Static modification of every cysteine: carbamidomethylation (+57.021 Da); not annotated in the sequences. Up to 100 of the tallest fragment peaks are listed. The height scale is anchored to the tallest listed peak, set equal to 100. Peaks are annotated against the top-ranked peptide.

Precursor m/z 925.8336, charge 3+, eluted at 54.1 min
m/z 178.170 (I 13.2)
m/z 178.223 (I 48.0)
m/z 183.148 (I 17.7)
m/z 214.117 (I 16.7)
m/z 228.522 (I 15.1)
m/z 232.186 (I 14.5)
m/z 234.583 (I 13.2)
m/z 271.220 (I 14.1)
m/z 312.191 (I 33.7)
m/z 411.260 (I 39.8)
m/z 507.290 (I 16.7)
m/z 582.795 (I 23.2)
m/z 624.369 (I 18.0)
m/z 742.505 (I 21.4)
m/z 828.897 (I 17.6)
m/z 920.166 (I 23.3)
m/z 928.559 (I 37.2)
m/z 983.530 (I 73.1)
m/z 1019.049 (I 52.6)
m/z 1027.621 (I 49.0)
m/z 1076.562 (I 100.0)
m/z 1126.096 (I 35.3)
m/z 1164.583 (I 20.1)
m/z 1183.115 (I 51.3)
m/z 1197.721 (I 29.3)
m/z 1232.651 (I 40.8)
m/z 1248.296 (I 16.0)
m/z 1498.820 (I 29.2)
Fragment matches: 928.56 = y9 | 1027.62 = y10 +V | 1197.72 = y12 +AV | 1498.82 = y15 +ADD | 983.53 = y20++ | 1019.05 = y21++ +A | 1076.56 = y22++ +D | 1126.10 = y23++ +V | 1183.12 = y24++ +N | 1232.65 = y25++ +V | 312.19 = b3 +TPI | 411.26 = b4 +V | 624.37 = b6 +NV | 1164.58 = b12 | 507.29 = b5-H2O | 214.12 = internal VN
Proposed peptide: TPIVNVDAPDAALADDAVVAATRPSVVK - 0.90
Mods: none; Precursor error: -0.9 ppm; Matched intensity: 73%; From protein: Membrane-associated serine protease (MSMEI_6024, I7GFH5); Location: 178-205; Taxon: Mycolicibacterium smegmatis; Observed mass: 2774.479 Da; Order not fixed by the main ion series: T1-I3, P9-A12, A14-D16, A17-V18, A20-K28

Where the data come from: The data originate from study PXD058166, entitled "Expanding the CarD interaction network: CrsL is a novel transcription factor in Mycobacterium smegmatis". This sample is of Mycolicibacterium smegmatis origin. Sample conditions: material: cells; genotype: CarD-FLAG; treatment: anhydrotetracycline induction; dose: 1 ng/mL anhydrotetracycline; time: stationary phase (24 h); medium: Middlebrook 7H9 with 0.2% glycerol and 0.05% Tween 80; extract: anti-FLAG immunoprecipitation eluate. Digestion enzyme: trypsin. Note that the data were acquired on Orbitrap Fusion Lumos with HCD fragmentation.